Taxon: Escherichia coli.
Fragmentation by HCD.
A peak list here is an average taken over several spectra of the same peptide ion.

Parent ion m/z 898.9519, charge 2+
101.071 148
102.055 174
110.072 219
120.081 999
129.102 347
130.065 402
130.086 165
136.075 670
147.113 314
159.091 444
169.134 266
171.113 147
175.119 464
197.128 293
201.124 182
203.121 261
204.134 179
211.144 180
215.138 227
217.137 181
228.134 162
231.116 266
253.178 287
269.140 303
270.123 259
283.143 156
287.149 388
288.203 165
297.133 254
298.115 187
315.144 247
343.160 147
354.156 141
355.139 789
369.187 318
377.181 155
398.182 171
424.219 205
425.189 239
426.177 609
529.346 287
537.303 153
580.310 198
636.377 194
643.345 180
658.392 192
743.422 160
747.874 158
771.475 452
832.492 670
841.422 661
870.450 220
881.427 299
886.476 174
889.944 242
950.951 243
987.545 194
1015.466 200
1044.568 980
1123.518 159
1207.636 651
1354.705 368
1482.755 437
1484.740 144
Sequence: QWGAFYGTDLELQLR (prob. 0.99)
Calculated monoisotopic mass: 1795.8893 Da; Explained intensity: 50%; Bond coverage: 10 of 14; Source protein: Isochorismatase family protein YecD (yecD, P0ADI7); Order not shown by the fragments: Q1-W2, G3-A4, T8-D9, L12-Q13
What each peak is: 120.081 (Imm-F) | 1044.568 (y9+) | 355.139 (b3-NH3+) | 136.075 (Imm-Y) | 1207.636 (y10+) | 426.177 (b4-NH3+) | 175.119 (y1+) | 771.475 (y6+) | 159.091 (Imm-W) | 1482.755 (y13+) | 287.149 (a2+) | 1354.705 (y11+) | 529.346 (y4+) | 297.133 (b2-H2O+) | 315.144 (b2+) | 889.944 (precursor-H2O++) | 425.189 (b4-H2O+) | 987.545 (y8+) | 658.392 (y5+) | 298.115 (b2-NH3+) | 102.055 (Imm-E) | 288.203 (y2+) | 101.071 (a1+) | 354.156 (b3-H2O+)